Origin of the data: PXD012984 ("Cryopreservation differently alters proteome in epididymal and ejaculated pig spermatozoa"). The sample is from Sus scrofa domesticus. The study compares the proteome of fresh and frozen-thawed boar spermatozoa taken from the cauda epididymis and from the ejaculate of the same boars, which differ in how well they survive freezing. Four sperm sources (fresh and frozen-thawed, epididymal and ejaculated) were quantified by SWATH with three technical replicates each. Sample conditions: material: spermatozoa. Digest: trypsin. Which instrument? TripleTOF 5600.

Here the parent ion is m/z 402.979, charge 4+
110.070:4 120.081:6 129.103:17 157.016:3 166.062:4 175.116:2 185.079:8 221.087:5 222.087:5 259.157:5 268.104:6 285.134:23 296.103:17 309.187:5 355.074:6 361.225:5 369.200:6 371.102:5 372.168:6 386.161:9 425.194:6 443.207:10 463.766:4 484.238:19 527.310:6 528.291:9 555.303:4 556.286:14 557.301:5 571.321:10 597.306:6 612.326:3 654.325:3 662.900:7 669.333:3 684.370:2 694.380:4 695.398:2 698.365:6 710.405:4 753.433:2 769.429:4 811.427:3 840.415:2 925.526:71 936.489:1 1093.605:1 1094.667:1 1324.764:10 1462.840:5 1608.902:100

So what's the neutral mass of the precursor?
With 1.00728 as the proton mass, (m/z − 1.00728) × 4 = 1607.887 Da.

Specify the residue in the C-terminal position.
Arginine, written R.

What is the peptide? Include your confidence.
FHSALKPTRPLEGR 0.99

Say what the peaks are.
110.07,imm(H)
120.08,imm(F)
175.12,y1
285.13,b2
372.17,b3
425.19,b4-H2O
443.21,b4
527.31,y9++
528.29,a5
556.29,b5
571.32,y5
662.90,y12++
684.37,b6
710.41,y6-NH3
811.43,y7-NH3
925.53,y8
1324.76,y12
1608.90,prec